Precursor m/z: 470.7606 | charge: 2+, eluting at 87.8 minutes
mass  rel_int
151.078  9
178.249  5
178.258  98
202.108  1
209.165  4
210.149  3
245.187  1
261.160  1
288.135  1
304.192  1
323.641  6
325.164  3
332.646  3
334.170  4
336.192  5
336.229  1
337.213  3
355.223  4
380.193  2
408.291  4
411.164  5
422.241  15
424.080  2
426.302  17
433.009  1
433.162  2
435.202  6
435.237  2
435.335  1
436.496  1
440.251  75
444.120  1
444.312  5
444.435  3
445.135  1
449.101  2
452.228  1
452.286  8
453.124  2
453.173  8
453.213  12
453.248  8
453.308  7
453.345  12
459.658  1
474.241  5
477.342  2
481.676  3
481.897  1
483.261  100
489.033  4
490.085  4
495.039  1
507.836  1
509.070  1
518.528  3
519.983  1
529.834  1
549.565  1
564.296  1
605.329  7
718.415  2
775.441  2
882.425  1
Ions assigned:
* 336.192 = y3
* 483.261 = y4
* 605.329 = b6
* 718.415 = b7
* 775.441 = b8
* 440.251 = b5-H2O
First choice: ATVSVFLGF
Estimated probability: 95%
Modified residues: none
Molecular formula: C46H69N9O12
Calculated monoisotopic mass: 939.5066 Da
Error: +0.1 ppm
Cleavages seen: 4 of 8
Organism: Homo sapiens
Precursor neutral mass: 939.507 Da
Order taken from the database: A1-V5

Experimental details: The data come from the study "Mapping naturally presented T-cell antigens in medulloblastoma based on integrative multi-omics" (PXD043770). Species: Homo sapiens. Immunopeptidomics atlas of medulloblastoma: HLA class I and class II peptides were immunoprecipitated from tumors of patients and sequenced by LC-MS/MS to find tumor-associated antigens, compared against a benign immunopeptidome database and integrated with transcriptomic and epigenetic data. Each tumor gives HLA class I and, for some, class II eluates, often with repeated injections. Recorded for this sample: material: brain tumor tissue; clinical group: medulloblastoma; extract: HLA class I immunoprecipitation (W6/32). Which protease was used? None; the peptides were measured undigested. Peptides were fragmented with CID and the spectra were recorded on Orbitrap Fusion Lumos.